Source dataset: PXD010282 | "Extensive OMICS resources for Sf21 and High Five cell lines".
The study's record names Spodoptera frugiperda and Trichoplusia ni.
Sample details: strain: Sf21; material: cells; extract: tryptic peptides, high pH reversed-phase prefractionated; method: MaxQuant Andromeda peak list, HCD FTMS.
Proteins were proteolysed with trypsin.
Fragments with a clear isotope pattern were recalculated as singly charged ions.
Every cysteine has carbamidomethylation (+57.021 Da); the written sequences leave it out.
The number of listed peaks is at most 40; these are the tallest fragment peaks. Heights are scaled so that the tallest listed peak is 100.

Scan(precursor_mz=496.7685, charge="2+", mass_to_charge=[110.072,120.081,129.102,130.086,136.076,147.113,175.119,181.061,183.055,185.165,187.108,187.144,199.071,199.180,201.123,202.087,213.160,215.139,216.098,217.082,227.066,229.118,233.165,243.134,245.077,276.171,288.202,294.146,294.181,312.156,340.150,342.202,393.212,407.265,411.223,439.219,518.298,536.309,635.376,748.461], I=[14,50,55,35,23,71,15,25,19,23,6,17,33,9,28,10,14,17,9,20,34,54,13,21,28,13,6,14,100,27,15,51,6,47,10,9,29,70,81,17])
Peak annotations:
ion	m/z
y1	147.113
y2	294.181
y3	407.265
y4	536.309
y5	635.376
y6	748.461
b2	245.077
y1-H2O	129.102
y1-NH3	130.086
y2-H2O	276.171
y4-H2O	518.298
b2-H2O	227.066
b3-H2O	340.150
b4-H2O	439.219
a2	217.082
int IV-CO	185.165
int DI-CO	201.123
int IV	213.160
int EL-CO	215.139
int DI	229.118
int EL	243.134
int IVE	342.202
imm. F	120.081
Proposed peptide: EDIVELFK
Confidence: confident
Not ruled out: -
Modified residues: none
Chemical formula: C46H73N9O15
Calculated mass: 991.5226 Da
Mass error: -0.2 ppm
Matched intensity: 77%
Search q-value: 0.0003
Protein's organism: Spodoptera frugiperda
Measured neutral mass: 991.522 Da
Order taken from the database: E1-D2